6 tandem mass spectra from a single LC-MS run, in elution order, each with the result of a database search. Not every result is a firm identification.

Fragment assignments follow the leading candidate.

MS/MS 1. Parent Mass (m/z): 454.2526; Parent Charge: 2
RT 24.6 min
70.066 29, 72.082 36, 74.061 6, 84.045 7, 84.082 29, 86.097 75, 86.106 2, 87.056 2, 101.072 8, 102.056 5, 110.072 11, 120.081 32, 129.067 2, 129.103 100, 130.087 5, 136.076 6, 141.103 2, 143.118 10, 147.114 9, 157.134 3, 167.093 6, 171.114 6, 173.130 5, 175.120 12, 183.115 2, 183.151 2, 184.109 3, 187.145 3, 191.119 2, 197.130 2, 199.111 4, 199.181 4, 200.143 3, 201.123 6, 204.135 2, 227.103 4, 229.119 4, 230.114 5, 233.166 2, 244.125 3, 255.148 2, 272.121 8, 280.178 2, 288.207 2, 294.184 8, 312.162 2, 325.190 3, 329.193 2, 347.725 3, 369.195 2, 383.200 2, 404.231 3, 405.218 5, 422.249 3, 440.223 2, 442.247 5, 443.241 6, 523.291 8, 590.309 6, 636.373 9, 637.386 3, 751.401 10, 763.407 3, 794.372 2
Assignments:
m/z 147.11: y1
m/z 294.18: y2
m/z 523.29: y4
m/z 636.37: y5
m/z 751.40: y6
m/z 272.12: b2
m/z 130.09: y1-NH3
m/z 404.23: y3-H2O
m/z 405.22: y3-NH3
m/z 129.10: a1
m/z 201.12: internal DL-CO
m/z 229.12: internal DL
m/z 230.11: internal TQ
m/z 72.08: Imm-V
m/z 74.06: Imm-T
m/z 84.05: Imm-Q-NH3
m/z 84.08: Imm-K-NH3
m/z 86.10: Imm-L/I
m/z 101.07: Imm-Q
m/z 120.08: Imm-F
Possible identities:
1. [Carbamidomethyl]-VDLTQFK (confidence 0.75)
Neutral mass: 906.491 Da

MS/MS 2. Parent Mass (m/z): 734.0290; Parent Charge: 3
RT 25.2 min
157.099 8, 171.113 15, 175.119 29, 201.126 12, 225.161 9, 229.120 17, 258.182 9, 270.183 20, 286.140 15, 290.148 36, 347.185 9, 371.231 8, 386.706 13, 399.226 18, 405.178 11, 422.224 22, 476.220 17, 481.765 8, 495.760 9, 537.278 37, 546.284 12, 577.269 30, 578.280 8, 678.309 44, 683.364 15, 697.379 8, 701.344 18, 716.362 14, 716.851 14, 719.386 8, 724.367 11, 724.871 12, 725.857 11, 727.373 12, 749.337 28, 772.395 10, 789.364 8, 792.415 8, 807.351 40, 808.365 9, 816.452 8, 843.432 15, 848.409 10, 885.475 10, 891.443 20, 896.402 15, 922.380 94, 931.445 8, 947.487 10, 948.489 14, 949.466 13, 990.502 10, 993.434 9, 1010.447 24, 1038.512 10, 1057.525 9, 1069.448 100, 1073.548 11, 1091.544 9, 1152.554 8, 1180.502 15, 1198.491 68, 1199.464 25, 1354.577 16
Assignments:
m/z 749.34: y7
m/z 896.40: y8
m/z 1010.45: y9
m/z 772.40: b6
m/z 386.71: b6++
m/z 843.43: b7
m/z 422.22: b7++
m/z 990.50: b8
m/z 495.76: b8++
m/z 1091.54: b9
m/z 546.28: b9++
m/z 201.13: y2-NH3
m/z 993.43: y9-NH3
m/z 225.16: b2-NH3
m/z 1073.55: b9-H2O
m/z 537.28: b9-H2O++
Possible identities:
1. KLYHSE[Methyl]AFTVNFGDTEEAK (confidence 0.20)
2. K[Methyl]LYHSEAFTVNFGDTEEAK (confidence 0.15)
Neutral mass: 2199.065 Da

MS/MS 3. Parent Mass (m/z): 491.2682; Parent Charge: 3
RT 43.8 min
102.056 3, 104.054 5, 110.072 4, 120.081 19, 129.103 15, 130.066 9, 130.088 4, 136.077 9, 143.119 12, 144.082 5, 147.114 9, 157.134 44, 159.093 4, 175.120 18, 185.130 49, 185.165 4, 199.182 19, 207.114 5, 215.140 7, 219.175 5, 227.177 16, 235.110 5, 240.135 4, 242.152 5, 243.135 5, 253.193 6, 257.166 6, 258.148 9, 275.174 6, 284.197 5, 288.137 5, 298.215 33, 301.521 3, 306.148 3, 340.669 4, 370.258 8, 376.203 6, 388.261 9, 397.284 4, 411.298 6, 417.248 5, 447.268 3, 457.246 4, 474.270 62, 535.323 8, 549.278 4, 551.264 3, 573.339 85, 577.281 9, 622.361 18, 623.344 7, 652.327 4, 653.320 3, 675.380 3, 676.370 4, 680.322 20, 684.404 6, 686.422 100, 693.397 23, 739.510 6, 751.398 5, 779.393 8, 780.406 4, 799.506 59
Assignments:
m/z 147.11: y1
m/z 275.17: y2
m/z 388.26: y3
m/z 535.32: y4
m/z 622.36: y5
m/z 693.40: y6
m/z 680.32: b5
m/z 340.67: b5++
m/z 779.39: b6
m/z 129.10: y1-H2O
m/z 130.09: y1-NH3
m/z 258.15: y2-NH3
m/z 675.38: y6-H2O
m/z 676.37: y6-NH3
m/z 751.40: a6
m/z 104.05: Imm-M
m/z 120.08: Imm-F
m/z 136.08: Imm-Y
m/z 159.09: Imm-W
Possible identities:
1. MK[Methyl]YWGVASFLQK (confidence 0.85)
Calculated monoisotopic mass: 1470.7693 Da
Explained intensity: 21%
Bonds covered: 7 of 11
Protein match: Retinol-binding protein 4 (RBP4, P02753)
Neutral mass: 1470.783 Da

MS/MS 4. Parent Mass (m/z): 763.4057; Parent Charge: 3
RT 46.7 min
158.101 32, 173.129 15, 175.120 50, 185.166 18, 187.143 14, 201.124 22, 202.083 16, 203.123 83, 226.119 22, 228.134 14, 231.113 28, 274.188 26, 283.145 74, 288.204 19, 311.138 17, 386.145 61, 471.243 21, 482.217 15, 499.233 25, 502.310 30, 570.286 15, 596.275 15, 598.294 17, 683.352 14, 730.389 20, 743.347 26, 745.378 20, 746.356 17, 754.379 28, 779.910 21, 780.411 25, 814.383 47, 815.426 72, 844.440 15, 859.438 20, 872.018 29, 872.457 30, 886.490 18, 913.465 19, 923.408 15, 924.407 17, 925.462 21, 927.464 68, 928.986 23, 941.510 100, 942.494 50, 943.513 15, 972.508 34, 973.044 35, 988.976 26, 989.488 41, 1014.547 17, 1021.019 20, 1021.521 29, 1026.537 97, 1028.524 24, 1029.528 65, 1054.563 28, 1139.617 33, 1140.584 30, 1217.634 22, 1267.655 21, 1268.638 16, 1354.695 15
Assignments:
m/z 175.12: y1
m/z 274.19: y2
m/z 730.39: y6
m/z 859.44: y7
m/z 779.91: y13++
m/z 815.43: y14++
m/z 928.99: y16++
m/z 972.51: y17++
m/z 1029.53: y18++
m/z 231.11: b2
m/z 1354.70: y11-H2O
m/z 1021.02: y18-NH3++
m/z 203.12: a2
m/z 780.41: y13++ isotope
m/z 1021.52: y18-NH3++ isotope
Possible identities:
1. MVNSNLASVEELK[Methyl]EIDVEVR (confidence 0.25)
2. MVNSNLASVEE[Methyl]LKEIDVEVR (confidence 0.10)
3. MVNSNLASVE[Methyl]ELKEIDVEVR (confidence 0.05)
Neutral mass: 2287.195 Da

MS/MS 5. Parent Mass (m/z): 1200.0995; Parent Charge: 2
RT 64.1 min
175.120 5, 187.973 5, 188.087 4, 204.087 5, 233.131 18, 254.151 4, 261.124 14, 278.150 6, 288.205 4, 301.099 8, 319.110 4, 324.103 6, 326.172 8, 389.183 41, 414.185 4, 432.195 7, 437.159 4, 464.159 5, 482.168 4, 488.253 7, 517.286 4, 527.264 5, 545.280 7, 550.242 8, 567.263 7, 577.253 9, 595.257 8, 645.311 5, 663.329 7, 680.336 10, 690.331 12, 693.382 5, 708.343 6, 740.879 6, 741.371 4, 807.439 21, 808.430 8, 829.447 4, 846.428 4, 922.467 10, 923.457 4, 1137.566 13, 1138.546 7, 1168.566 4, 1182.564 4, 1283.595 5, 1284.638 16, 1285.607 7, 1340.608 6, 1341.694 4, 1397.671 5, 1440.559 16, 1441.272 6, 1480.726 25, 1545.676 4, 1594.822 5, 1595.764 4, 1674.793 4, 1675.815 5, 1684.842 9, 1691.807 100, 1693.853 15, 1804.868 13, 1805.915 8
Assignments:
m/z 175.12: y1
m/z 288.21: y2
m/z 807.44: y6
m/z 922.47: y7
m/z 1137.57: y9
m/z 1284.64: y10
m/z 740.88: y12++
m/z 846.43: y14++
m/z 324.10: b2
m/z 482.17: b4
m/z 595.26: b5
m/z 708.34: b6
m/z 464.16: b4-H2O
m/z 577.25: b5-H2O
m/z 690.33: b6-H2O
m/z 567.26: a5
m/z 301.10: internal C[Carbamidomethyl]GT-H2O
m/z 319.11: internal C[Carbamidomethyl]GT
m/z 432.20: internal C[Carbamidomethyl]GTL
Possible identities:
1. YC[Carbamidomethyl]GTLLPNPVFSQN[Deamidated]NELYLR (confidence 0.90)
2. YC[Carbamidomethyl]GTLLPNPVFSQNN[Deamidated]ELYLR (confidence 0.05)
Calculated monoisotopic mass: 2398.1627 Da
Explained intensity: 26%
Bonds covered: 11 of 19
Protein match: Cubilin (CUBN, O60494)
Neutral mass: 2398.184 Da

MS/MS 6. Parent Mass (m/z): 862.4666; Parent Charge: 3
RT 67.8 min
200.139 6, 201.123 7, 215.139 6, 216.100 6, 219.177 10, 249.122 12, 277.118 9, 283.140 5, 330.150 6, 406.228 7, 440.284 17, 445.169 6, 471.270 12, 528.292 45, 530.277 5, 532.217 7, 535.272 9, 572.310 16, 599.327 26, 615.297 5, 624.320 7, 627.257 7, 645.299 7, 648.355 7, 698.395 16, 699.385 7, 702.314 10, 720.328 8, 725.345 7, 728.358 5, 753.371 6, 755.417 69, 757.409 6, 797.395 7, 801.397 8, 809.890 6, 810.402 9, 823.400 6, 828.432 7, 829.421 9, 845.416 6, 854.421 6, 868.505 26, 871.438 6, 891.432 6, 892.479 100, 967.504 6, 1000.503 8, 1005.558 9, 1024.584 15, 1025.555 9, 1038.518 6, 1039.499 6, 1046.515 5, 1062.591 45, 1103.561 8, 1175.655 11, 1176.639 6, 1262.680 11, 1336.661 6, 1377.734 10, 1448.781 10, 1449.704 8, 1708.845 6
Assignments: nothing assigned
Possible identities: unidentified
Neutral mass: 2584.378 Da

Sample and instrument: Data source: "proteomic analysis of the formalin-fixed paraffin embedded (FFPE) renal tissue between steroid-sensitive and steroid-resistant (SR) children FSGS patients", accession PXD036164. Species sampled: Homo sapiens. Pediatric focal segmental glomerulosclerosis patients were compared by steroid response to find proteins and pathways linked to steroid resistance. Formalin-fixed paraffin-embedded renal biopsies from steroid-sensitive and steroid-resistant patients were profiled by label-free LC-MS/MS proteomics. Conditions of this sample: material: kidney biopsy, formalin-fixed paraffin-embedded; clinical group: focal segmental glomerulosclerosis (children). Digestion protease: trypsin. Spectra from Q Exactive HF, fragmentation method HCD.